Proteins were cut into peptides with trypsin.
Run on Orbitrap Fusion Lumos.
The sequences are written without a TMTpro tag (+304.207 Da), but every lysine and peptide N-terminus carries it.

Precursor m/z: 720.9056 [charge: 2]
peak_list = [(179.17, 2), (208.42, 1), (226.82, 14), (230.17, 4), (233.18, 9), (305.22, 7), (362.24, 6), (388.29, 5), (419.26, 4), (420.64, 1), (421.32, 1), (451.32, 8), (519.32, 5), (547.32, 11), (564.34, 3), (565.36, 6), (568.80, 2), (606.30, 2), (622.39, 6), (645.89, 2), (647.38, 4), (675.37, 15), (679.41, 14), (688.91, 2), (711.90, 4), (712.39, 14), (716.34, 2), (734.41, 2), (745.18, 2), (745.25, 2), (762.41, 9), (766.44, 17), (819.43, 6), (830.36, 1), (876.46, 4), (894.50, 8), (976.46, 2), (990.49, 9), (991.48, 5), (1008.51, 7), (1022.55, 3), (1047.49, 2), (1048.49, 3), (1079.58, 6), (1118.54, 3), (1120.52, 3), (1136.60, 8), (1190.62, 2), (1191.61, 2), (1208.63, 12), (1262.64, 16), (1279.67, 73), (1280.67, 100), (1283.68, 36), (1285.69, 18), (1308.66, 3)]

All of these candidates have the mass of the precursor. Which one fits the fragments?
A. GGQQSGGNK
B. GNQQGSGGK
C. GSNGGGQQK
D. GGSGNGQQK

Option A.

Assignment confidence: 0.99
Peaks accounted for:
766.44 → y5
675.37 → b4
679.41 → y4
712.39 → prec-NH3 2+
547.32 → b3
762.41 → b5
990.49 → b8
451.32 → y1
894.50 → y6
305.22 → tag ion
362.24 → b1
819.43 → b6
1079.58 → y8
622.39 → y3
565.36 → y2
519.32 → a3
647.38 → a4
419.26 → b2
876.46 → b7
711.90 → prec-H2O 2+
1022.55 → y7
734.41 → a5